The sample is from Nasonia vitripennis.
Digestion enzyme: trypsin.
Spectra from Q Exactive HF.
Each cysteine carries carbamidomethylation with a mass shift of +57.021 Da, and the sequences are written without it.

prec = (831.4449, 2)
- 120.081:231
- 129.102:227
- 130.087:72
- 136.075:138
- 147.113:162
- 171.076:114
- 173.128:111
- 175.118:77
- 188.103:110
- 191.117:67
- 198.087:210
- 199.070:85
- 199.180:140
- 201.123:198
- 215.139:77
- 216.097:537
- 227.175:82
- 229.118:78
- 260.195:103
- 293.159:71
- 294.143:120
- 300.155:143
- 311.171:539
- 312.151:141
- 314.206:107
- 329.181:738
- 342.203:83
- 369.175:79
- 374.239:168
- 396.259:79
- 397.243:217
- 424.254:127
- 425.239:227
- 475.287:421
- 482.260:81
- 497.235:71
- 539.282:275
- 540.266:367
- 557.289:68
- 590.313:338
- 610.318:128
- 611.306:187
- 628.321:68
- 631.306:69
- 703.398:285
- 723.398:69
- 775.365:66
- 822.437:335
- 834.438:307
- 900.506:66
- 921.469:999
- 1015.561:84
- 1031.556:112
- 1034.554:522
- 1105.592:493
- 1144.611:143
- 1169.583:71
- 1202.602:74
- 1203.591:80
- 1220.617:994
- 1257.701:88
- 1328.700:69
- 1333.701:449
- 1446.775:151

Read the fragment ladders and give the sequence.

At charge 2+, a precursor m/z of 831.4449 gives a neutral mass of 1660.875 Da.

The y-ion series, read from the C-terminus, with a start of 19.018 (water plus a proton):
y1 147.113: +128.095 = K
y2 260.195: +113.082 = L/I
y3 374.239: +114.044 = N
y4 475.287: +101.048 = T
y5 590.313: +115.026 = D
y6 703.398: +113.085 = L/I
y7 834.438: +131.040 = M
y8 921.469: +87.031 = S
y9 1034.554: +113.085 = L/I
y10 1105.592: +71.038 = A
y11 1220.617: +115.025 = D
y12 1333.701: +113.084 = L/I
y13 1446.775: +113.074 = L/I
What is left from the last y ion to MH+: 215.11 = a gap that may be K + S, or N + T, or Q + S (this step gives no order)

Reading the b ions from the N-terminus, with a proton (1.007) as the start:
b2 216.097: +215.090 = a gap that may be N + T, or Q + S (this step gives no order)
b3 329.181: +113.084 = L/I
b5 557.289: +228.108 = a gap that may be D + L/I, or E + V, or M + P (this step gives no order)

The steps fix [gap 215.090]LLDALSMLDTNLK, where a mass stands for residues that they leave open. L is written for L/I.

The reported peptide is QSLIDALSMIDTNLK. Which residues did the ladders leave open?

215.090: QS, 215.091 by calculation
The whole peptide comes to 1660.871 Da, against 1660.875 measured.

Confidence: near certain, 99%
Peak labels: y1 147.113; y2 260.195; y3 374.239; y4 475.287; y5 590.313; y6 703.398; y7 834.438; y8 921.469; y9 1034.554; y10 1105.592; y11 1220.617; y12 1333.701; y13 1446.775; b2 216.097; b3 329.181; b5 557.289; y1-H2O 129.102; y1-NH3 130.087; y11-H2O 1202.602; y11-NH3 1203.591; b2-H2O 198.087; b2-NH3 199.070; b3-H2O 311.171; b4-H2O 424.254; b4-NH3 425.239; b5-H2O 539.282; b5-NH3 540.266; b6-H2O 610.318; b6-NH3 611.306; b7-H2O 723.398; b11-H2O 1169.583; a2 188.103; precursor-H2O^2 822.437; int. SL-CO 173.128; int. LI-CO 199.180; int. SL 201.123; int. LI 227.175; int. ID 229.118; int. IDA 300.155; int. SLI 314.206; int. LID 342.203